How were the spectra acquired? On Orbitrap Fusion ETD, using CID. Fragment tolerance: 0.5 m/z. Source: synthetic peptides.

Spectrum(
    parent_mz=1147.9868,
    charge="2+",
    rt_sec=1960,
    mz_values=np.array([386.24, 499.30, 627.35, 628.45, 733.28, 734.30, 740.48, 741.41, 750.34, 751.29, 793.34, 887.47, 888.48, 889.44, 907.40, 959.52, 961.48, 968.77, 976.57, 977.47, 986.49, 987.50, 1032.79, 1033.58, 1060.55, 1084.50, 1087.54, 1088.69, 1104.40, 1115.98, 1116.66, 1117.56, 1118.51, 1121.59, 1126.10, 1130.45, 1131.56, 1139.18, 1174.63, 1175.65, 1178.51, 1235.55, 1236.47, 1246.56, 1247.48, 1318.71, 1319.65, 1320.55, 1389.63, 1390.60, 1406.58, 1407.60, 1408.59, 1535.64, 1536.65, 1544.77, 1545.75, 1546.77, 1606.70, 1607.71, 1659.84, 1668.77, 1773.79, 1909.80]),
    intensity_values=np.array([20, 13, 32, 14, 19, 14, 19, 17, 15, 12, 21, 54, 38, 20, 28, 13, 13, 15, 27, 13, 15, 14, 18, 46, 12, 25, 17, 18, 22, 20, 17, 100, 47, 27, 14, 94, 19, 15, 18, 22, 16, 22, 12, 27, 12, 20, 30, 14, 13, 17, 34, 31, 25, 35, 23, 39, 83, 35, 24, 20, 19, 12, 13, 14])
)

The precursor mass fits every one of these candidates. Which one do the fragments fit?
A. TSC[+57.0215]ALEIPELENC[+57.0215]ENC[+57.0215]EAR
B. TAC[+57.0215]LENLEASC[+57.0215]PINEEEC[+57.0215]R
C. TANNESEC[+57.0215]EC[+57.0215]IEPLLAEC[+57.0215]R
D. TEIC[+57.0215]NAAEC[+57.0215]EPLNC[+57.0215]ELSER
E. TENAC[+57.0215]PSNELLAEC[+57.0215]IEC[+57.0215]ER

Answer: D
b and y ions matched: 0 for A, 1 for B, 2 for C, 11 for D and 3 for E.

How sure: 99%
Ion assignments: y6 (793.34); y15-18^2+ (887.47); y7 (907.40); y16^2+ (976.57); y9 (1117.56); y9 13C (1118.51); prec-18^2+ (1139.18); b10 (1178.51); y10 (1246.56); y10 13C (1247.48); y11-17 (1389.63); y11 (1406.58); y11 13C (1407.60); y12 (1535.64); y12 13C (1536.65); y13 (1606.70); y13 13C (1607.71); y15-18 or b15-18 (1773.79)